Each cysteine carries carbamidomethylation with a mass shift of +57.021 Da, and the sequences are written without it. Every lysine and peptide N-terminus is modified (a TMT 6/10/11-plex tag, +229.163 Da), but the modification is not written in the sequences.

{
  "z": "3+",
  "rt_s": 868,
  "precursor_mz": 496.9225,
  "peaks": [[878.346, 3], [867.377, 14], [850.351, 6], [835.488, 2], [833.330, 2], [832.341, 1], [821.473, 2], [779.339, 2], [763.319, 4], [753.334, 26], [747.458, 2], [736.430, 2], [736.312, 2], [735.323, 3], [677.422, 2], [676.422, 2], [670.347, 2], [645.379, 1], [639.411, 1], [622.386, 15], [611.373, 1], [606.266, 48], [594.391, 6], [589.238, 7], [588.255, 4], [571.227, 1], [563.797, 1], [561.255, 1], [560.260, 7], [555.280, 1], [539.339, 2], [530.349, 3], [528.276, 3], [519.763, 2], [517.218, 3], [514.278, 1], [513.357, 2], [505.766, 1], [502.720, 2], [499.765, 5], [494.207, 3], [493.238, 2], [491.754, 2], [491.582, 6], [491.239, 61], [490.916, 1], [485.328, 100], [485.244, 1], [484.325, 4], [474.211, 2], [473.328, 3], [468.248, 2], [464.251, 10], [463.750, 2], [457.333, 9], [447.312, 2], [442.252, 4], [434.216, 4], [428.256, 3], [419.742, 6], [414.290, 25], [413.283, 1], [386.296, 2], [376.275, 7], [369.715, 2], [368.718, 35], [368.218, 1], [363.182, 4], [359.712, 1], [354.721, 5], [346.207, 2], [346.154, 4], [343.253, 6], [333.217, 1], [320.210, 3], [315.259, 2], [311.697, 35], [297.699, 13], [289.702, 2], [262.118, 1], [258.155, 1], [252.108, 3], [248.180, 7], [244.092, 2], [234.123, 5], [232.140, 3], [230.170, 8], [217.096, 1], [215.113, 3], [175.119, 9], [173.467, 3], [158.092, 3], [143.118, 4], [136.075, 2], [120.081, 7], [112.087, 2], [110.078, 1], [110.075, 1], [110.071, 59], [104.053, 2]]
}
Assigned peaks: y1 = 175.119; y2 = 232.140; y3 = 363.182; y4 = 434.216; y5 = 491.239; y6 = 606.266; y7 = 753.334; y8 = 867.377; y9^2 = 502.720; b1 = 343.253; b2 = 414.290; b3 = 485.328; b4 = 622.386; b4^2 = 311.697; b5 = 736.430; b5^2 = 368.718; b6^2 = 442.252; b7^2 = 499.765; b8^2 = 528.276; b9^2 = 563.797; y1-17 = 158.092; y2-17 = 215.113; y3-17 = 346.154; y5-17 = 474.211; y6-17 = 589.238; y7-17 = 736.312; y8-17 = 850.351; y9-17^2 = 494.207; b5-18^2 = 359.712; b8-17^2 = 519.763; b9-17^2 = 555.280; a1 = 315.259; a2 = 386.296; a3 = 457.333; a4 = 594.391; prec-18^3 = 490.916; NF-28 internal = 234.123; N[Deamidated]GA internal = 244.092; HN internal = 252.108; NF internal = 262.118; imm M = 104.053; imm H = 110.071; imm R-17 = 112.087; imm F = 120.081; intact tag = 230.170
Likeliest peptide: LAAHNFN[Deamidated]GAMGR
ID confidence: secure, 99%
Molecular formula: C61[13C]4H102N19[15N]O18S; Monoisotopic mass: 1487.7506 Da; Precursor mass error: -3.3 ppm; Bonds covered: 11 of 11; Protein match: Succinyl-CoA:3-ketoacid-coenzyme A transferase (CTHT_0017510, G0S2K1)

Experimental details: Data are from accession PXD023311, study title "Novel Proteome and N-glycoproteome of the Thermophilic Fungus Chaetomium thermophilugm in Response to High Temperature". The sample originates from Thermochaetoides thermophila. Recorded for this sample: strain: CGMCC 3.17990; material: mycelium; medium: CCM medium; time: 3 days growth; temperature: 30, 50 and 55 °C mixed in one TMT set; fraction: 9. The proteins underwent trypsin digestion. Run on Q Exactive Plus, fragmented with HCD.